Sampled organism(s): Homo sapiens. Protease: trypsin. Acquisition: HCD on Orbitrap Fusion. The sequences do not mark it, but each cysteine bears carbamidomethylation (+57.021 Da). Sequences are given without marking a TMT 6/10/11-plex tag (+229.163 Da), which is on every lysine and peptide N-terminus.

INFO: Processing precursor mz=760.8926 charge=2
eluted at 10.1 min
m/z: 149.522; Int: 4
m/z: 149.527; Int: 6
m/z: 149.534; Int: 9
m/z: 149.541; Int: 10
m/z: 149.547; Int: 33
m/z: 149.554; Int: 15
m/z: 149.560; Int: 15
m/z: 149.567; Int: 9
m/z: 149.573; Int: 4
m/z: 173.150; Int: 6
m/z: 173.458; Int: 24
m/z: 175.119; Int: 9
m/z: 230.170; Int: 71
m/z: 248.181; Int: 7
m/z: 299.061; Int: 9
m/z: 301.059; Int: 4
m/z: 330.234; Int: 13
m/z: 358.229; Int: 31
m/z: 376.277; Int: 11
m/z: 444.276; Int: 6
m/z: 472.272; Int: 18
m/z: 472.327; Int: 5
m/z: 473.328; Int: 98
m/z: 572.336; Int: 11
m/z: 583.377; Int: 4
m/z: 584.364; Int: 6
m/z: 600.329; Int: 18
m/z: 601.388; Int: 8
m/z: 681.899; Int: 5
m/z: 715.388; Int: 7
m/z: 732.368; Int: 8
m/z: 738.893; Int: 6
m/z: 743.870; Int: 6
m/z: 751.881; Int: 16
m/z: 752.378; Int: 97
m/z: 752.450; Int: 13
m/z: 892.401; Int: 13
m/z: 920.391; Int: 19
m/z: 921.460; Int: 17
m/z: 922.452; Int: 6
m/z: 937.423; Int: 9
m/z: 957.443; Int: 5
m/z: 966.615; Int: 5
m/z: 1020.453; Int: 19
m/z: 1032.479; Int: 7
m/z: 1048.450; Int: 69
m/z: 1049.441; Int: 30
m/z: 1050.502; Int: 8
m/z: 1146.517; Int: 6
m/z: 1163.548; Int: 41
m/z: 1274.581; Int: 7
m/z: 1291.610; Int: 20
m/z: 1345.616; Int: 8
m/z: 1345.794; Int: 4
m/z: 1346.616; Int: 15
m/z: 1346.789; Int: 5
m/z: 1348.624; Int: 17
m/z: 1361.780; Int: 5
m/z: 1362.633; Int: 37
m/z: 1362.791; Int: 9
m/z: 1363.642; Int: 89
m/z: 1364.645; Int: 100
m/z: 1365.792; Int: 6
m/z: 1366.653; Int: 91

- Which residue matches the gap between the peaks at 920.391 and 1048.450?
  Spacing 128.059 -> glutamine (Q), residue mass 128.059.

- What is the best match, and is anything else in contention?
  QNQCCQPK (secure, 99%)

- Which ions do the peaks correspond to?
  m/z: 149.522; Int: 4 ?
m/z: 149.527; Int: 6 ?
m/z: 149.534; Int: 9 ?
m/z: 149.541; Int: 10 ?
m/z: 149.547; Int: 33 ?
m/z: 149.554; Int: 15 ?
m/z: 149.560; Int: 15 ?
m/z: 149.567; Int: 9 ?
m/z: 149.573; Int: 4 ?
m/z: 173.150; Int: 6 ?
m/z: 173.458; Int: 24 ?
m/z: 175.119; Int: 9 ?
m/z: 230.170; Int: 71 intact tag
m/z: 248.181; Int: 7 ?
m/z: 299.061; Int: 9 ?
m/z: 301.059; Int: 4 ?
m/z: 330.234; Int: 13 a(1)
m/z: 358.229; Int: 31 b(1)
m/z: 376.277; Int: 11 y(1)
m/z: 444.276; Int: 6 a(2)
m/z: 472.272; Int: 18 b(2)
m/z: 472.327; Int: 5 ?
m/z: 473.328; Int: 98 y(2)
m/z: 572.336; Int: 11 a(3)
m/z: 583.377; Int: 4 y(3)-H2O
m/z: 584.364; Int: 6 y(3)-NH3
m/z: 600.329; Int: 18 b(3)
m/z: 601.388; Int: 8 y(3)
m/z: 681.899; Int: 5 ?
m/z: 715.388; Int: 7 ?
m/z: 732.368; Int: 8 ?
m/z: 738.893; Int: 6 ?
m/z: 743.870; Int: 6 ?
m/z: 751.881; Int: 16 precursor-H2O²⁺
m/z: 752.378; Int: 97 precursor-NH3²⁺
m/z: 752.450; Int: 13 ?
m/z: 892.401; Int: 13 a(5)
m/z: 920.391; Int: 19 b(5)
m/z: 921.460; Int: 17 ?
m/z: 922.452; Int: 6 ?
m/z: 937.423; Int: 9 ?
m/z: 957.443; Int: 5 ?
m/z: 966.615; Int: 5 ?
m/z: 1020.453; Int: 19 a(6)
m/z: 1032.479; Int: 7 y(6)-NH3
m/z: 1048.450; Int: 69 b(6)
m/z: 1049.441; Int: 30 ?
m/z: 1050.502; Int: 8 ?
m/z: 1146.517; Int: 6 y(7)-NH3
m/z: 1163.548; Int: 41 y(7)
m/z: 1274.581; Int: 7 ?
m/z: 1291.610; Int: 20 ?
m/z: 1345.616; Int: 8 ?
m/z: 1345.794; Int: 4 ?
m/z: 1346.616; Int: 15 ?
m/z: 1346.789; Int: 5 ?
m/z: 1348.624; Int: 17 ?
m/z: 1361.780; Int: 5 ?
m/z: 1362.633; Int: 37 ?
m/z: 1362.791; Int: 9 ?
m/z: 1363.642; Int: 89 ?
m/z: 1364.645; Int: 100 ?
m/z: 1365.792; Int: 6 ?
m/z: 1366.653; Int: 91 ?